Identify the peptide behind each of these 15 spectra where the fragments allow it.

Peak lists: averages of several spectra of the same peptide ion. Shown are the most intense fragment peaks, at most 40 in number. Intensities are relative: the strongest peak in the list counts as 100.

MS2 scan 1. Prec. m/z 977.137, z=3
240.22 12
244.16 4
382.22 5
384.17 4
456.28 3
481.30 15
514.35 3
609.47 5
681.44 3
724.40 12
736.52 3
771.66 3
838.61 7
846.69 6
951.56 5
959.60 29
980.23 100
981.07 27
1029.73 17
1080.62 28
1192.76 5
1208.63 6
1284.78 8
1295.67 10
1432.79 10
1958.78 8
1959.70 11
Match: ASVSQGQITVPVATSAHSEQNIQDSC(cam)SK
Reliability: 90%
Not ruled out: none found
Matched intensity: 57%
Fragment matches: 240.22: b3-H2O; 456.28: b5-NH3; 481.30: y4; 724.40: y6; 771.66: b8; 846.69: y15^2+; 951.56: y8; 980.23: y18^2+; 1029.73: y19^2+; 1208.63: y10; 1295.67: y11; 1432.79: y12

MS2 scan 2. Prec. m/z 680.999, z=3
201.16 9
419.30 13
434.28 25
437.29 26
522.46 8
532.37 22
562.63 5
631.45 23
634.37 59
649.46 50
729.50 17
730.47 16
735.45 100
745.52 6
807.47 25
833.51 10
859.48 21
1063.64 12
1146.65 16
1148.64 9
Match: EGHLIVIDEGTAATAEDGSR
Reliability: 90%
Not ruled out: none found
Matched intensity: 81%
Fragment matches: 419.30: b4-H2O; 434.28: y4; 437.29: b4; 522.46: a5; 532.37: b10^2+ or b5-H2O; 631.45: b6-H2O or y13-H2O^2+; 634.37: y6; 649.46: b6; 735.45: y7; 745.52: b7-NH3; 859.48: y17^2+ or y9-H2O; 1063.64: b10; 1146.65: b11-H2O

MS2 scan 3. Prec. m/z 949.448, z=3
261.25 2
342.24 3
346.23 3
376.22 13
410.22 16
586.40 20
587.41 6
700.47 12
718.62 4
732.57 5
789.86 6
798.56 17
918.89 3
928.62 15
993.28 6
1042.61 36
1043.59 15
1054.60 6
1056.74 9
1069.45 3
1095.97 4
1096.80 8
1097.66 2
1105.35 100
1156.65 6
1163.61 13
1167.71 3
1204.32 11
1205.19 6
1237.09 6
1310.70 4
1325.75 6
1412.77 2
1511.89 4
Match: DLFM(ox)DPEEARDWGLIDEVIENRPA
Reliability: 90%
Not ruled out: none found
Matched intensity: 62%
Fragment matches: 376.22: b3; 586.40: y5; 587.41: y5 iso1; 789.86: b13^2+; 798.56: y7; 1042.61: y9; 1043.59: y9 iso1; 1056.74: y18^2+; 1105.35: y19^2+; 1325.75: y12; 1511.89: y13

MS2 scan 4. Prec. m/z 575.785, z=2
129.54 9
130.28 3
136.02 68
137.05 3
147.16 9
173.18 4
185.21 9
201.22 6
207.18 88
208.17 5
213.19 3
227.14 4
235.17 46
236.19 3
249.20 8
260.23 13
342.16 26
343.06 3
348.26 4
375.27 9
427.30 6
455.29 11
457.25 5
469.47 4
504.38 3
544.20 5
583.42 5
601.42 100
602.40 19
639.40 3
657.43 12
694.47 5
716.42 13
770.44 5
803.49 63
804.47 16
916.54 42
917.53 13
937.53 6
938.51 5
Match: AYISDPEDLK
Reliability: 99%
Not ruled out: none found
Matched intensity: 77%
Fragment matches: 130.28: y1-NH3; 136.02: immonium Y; 147.16: y1; 207.18: a2; 235.17: b2; 260.23: y2; 348.26: b3; 375.27: y3; 504.38: y4; 583.42: y5-H2O; 601.42: y5; 602.40: y5 iso1; 716.42: y6; 803.49: y7; 804.47: y7 iso1; 916.54: y8; 917.53: y8 iso1

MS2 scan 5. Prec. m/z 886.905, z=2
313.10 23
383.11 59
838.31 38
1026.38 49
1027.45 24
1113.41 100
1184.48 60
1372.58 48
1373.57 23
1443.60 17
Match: DLTASTASSTSAESTESK
Reliability: 90%
Not ruled out: none found
Matched intensity: 100%
Fragment matches: 313.10: b3-NH3; 383.11: b4-H2O; 838.31: y8; 1026.38: y10; 1027.45: y10 iso1; 1113.41: y11; 1184.48: y12; 1372.58: y14; 1373.57: y14 iso1; 1443.60: y15

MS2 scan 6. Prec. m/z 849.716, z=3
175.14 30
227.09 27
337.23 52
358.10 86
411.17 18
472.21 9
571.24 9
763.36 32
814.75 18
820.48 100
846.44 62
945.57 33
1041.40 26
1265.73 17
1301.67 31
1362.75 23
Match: AEDAPPAAPVM(ox)T(ph)PEEVQAETELR
Reliability: 60%
Not ruled out: none found
Fragment matches: 175.14: y1; 411.17: b9^2+; 814.75: y13^2+; 820.48: b9; 846.44: y7; 945.57: y8

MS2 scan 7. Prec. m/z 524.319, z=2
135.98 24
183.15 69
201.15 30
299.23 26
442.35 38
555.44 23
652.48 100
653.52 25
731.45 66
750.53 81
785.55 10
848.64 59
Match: AQVPPIAVPR
Reliability: 99%
Not ruled out: none found
Matched intensity: 62%
Fragment matches: 183.15: b2-NH3; 299.23: b3; 442.35: y4; 555.44: y5; 652.48: y6; 653.52: y6 iso1; 848.64: y8

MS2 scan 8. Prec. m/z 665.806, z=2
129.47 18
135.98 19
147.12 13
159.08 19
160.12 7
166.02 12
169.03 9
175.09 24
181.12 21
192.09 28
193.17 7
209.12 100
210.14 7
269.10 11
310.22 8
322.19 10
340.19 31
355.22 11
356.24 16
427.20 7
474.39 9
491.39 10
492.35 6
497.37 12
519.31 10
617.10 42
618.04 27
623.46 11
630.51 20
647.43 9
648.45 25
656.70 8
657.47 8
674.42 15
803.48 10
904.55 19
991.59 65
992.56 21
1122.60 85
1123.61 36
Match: AHMSTEAELADR
Reliability: 99%
Not ruled out: none found
Matched intensity: 58%
Fragment matches: 175.09: y1; 181.12: a2; 209.12: b2; 322.19: b3-H2O; 340.19: b3; 427.20: b4; 474.39: y4; 630.51: y11^2+; 656.70: precursor-H2O^2+; 674.42: y6; 803.48: y7; 904.55: y8; 991.59: y9; 992.56: y9 iso1; 1122.60: y10; 1123.61: y10 iso1

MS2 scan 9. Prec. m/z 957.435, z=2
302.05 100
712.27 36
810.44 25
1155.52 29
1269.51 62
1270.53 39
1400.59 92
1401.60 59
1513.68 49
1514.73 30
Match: EDGVIMNDETVYQLC(cam)K
Reliability: 90%
Not ruled out: none found
Matched intensity: 93%
Fragment matches: 302.05: b3; 810.44: y6; 1155.52: y9; 1269.51: y10; 1270.53: y10 iso1; 1400.59: y11; 1401.60: y11 iso1; 1513.68: y12; 1514.73: y12 iso1

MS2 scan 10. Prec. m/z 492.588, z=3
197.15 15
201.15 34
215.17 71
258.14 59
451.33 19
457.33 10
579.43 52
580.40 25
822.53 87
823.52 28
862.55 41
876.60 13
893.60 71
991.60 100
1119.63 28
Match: AADVEPANELYRK
Reliability: 90%
Not ruled out: none found
Matched intensity: 56%
Fragment matches: 258.14: b3; 579.43: y4; 580.40: y4 iso1; 822.53: y6; 823.52: y6 iso1; 876.60: y7-NH3; 893.60: y7; 1119.63: y9

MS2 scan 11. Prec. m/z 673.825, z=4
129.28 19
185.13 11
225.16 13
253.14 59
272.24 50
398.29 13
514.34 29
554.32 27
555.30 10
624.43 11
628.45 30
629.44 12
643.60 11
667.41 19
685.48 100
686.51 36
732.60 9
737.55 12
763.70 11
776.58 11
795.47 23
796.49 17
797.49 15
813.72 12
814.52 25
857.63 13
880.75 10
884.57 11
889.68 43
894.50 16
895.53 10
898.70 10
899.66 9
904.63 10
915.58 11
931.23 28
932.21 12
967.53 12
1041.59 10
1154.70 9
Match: DHPGM(ox)IQVFLGHSGGLDTEGNELPR
Reliability: 99%
Not ruled out: none found
Matched intensity: 72%
Fragment matches: 225.16: a2; 253.14: b2; 272.24: y2; 398.29: b7^2+; 514.34: y4; 554.32: b5; 555.30: b5 iso1; 628.45: y5; 667.41: b6; 685.48: y6; 686.51: y6 iso1; 732.60: y14-H2O^2+; 795.47: b7; 814.52: y7; 880.75: b17-H2O^2+; 889.68: b17^2+; 894.50: b8; 895.53: b8 iso1; 915.58: y8; 931.23: b18-H2O^2+; 1041.59: b9; 1154.70: b10

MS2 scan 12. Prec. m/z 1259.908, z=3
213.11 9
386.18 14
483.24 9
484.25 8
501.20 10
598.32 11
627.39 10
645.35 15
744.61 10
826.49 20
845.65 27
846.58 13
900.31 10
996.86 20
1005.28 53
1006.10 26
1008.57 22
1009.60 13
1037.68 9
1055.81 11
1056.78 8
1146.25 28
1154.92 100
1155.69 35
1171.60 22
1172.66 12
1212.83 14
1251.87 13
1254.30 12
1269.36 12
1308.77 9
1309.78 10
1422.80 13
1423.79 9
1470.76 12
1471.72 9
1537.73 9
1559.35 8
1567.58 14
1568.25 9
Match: C(cam)PQN(deam)GSPSALNDLDPTTPNLFDNHYYTNLEVNR
Reliability: 85%
Not ruled out: none found
Matched intensity: 65%
Fragment matches: 386.18: b3; 483.24: b4-H2O; 501.20: b4; 627.39: b6-H2O; 645.35: b6; 744.61: y6; 845.65: y7; 846.58: y7 iso1; 900.31: b9; 1005.28: y16^2+; 1008.57: y8; 1009.60: y8 iso1; 1055.81: y17^2+; 1154.92: y19^2+; 1171.60: y9; 1172.66: y9 iso1; 1254.30: precursor-H2O^3+; 1308.77: y10; 1422.80: y11; 1423.79: y11 iso1; 1470.76: b14; 1471.72: b14 iso1; 1537.73: y12; 1567.58: y27^2+ or b15

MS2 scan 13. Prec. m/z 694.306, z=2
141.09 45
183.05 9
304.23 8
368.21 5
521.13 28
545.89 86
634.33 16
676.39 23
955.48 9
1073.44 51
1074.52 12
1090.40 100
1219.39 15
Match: APEPEDDIMNEK
Reliability: 90%
Not ruled out: none found
Matched intensity: 87%
Fragment matches: 141.09: a2; 521.13: y4; 545.89: y9^2+; 634.33: y5; 1073.44: y9-NH3; 1074.52: y9-NH3 iso1; 1090.40: y9; 1219.39: y10

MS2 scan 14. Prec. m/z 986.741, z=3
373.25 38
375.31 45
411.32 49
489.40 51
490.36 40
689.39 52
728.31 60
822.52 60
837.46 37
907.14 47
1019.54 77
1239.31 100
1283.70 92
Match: AYC(cam)SGNADASNPDTHNYTSNEEANDLK
Reliability: 60%
Not ruled out: none found
Fragment matches: 375.31: y3; 489.40: y4; 689.39: y6; 1019.54: y9; 1239.31: y23^2+; 1283.70: y11

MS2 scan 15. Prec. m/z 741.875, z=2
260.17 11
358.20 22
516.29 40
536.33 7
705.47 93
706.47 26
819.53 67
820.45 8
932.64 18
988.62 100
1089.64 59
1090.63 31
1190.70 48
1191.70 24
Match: EYTTGILEISGSGR
Reliability: 90%
Not ruled out: none found
Matched intensity: 74%
Fragment matches: 358.20: y4-H2O; 536.33: y11-H2O^2+; 705.47: y7; 706.47: y7 iso1; 988.62: y10; 1089.64: y11; 1090.63: y11 iso1; 1190.70: y12; 1191.70: y12 iso1

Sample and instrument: Organism of origin: Zea mays. Spectra were acquired by HCD fragmentation. Expect fragment mass errors of up to 0.5 m/z.